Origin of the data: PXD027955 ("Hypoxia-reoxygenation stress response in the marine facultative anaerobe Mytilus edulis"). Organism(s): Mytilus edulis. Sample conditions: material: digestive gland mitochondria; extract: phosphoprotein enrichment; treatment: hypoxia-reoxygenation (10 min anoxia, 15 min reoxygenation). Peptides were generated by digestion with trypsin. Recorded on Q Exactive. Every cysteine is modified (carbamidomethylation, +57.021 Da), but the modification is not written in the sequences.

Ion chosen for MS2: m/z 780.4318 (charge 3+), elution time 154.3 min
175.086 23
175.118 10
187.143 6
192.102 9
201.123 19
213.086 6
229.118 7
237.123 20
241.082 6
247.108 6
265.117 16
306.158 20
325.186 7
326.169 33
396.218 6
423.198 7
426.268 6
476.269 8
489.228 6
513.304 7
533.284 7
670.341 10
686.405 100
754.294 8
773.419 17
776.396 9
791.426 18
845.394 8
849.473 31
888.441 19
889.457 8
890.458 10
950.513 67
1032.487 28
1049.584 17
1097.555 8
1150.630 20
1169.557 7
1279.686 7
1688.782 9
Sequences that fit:
#1 YTLSALAAVVAETVTYPLDLTK, probability 90%
Molecular formula: C108H175N23O34; Monoisotopic mass: 2338.2672 Da; Backbone bonds with an ion: 8 of 21; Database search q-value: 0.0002; Observed mass: 2338.274 Da
Fragment ions:
175.086 23 unknown
175.118 10 unknown
187.143 6 unknown
192.102 9 unknown
201.123 19 internal LS
213.086 6 unknown
229.118 7 internal LD
237.123 20 a2
241.082 6 unknown
247.108 6 b2-H2O
265.117 16 b2
306.158 20 unknown
325.186 7 unknown
326.169 33 internal PLD
396.218 6 unknown
423.198 7 unknown
426.268 6 unknown
476.269 8 y4
489.228 6 unknown
513.304 7 unknown
533.284 7 unknown
670.341 10 unknown
686.405 100 y6
754.294 8 unknown
773.419 17 b8-H2O
776.396 9 unknown
791.426 18 b8
845.394 8 unknown
849.473 31 y7
888.441 19 unknown
889.457 8 unknown
890.458 10 unknown
950.513 67 y8
1032.487 28 unknown
1049.584 17 y9
1097.555 8 unknown
1150.630 20 y10
1169.557 7 unknown
1279.686 7 unknown
1688.782 9 unknown